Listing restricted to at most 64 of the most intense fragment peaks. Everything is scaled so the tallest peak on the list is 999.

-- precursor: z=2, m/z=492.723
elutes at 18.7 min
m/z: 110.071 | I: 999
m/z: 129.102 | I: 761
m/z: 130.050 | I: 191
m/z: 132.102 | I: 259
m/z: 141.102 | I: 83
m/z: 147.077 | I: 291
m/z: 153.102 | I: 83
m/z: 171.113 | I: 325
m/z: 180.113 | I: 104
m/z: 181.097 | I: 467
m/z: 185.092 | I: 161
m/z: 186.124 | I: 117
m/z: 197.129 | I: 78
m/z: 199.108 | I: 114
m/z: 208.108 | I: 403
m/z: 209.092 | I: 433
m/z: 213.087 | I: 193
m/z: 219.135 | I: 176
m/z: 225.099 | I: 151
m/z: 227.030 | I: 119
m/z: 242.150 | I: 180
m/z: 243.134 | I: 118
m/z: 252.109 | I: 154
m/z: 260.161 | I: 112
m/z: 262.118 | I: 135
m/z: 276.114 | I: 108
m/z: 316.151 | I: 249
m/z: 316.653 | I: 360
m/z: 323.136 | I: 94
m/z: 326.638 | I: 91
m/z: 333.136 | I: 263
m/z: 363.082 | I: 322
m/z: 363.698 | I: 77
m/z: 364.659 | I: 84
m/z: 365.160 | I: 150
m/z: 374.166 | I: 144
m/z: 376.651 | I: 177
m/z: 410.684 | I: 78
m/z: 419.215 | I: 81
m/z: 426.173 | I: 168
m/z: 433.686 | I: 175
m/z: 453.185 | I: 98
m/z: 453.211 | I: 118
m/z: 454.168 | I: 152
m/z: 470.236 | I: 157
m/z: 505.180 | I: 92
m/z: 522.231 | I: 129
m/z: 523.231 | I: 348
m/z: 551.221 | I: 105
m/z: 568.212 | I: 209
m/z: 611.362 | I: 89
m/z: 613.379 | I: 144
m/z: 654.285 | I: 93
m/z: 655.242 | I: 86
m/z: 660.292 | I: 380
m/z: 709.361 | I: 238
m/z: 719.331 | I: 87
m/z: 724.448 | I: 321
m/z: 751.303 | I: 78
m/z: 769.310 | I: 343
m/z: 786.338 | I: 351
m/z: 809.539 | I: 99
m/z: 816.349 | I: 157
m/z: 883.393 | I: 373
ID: TPDSNHNSL (99%)
Formula: C39H61N13O17 | Taxon: Homo sapiens
Fragment assignments: [(110.071, "imm(H)"), (132.102, "y1"), (171.113, "a2"), (181.097, "b2-H2O"), (199.108, "b2"), (219.135, "y2"), (316.151, "y3-NH3"), (326.638, "b6 2+"), (433.686, "y8-NH3 2+"), (453.185, "SNHN internal"), (453.211, "y4-NH3"), (454.168, "DSNH internal"), (470.236, "y4"), (551.221, "PDSNH internal"), (654.285, "y6-NH3"), (769.310, "y7-NH3"), (786.338, "y7"), (883.393, "y8")]

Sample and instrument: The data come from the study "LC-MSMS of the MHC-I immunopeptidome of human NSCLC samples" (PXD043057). The analysed material came from Homo sapiens. Experimental condition: material: lung tumor tissue; clinical group: non-small cell lung carcinoma; extract: MHC class I immunoprecipitation (W6/32), eluted peptides. Which protease was used? None; the peptides were measured undigested. Data acquired on orbitrap.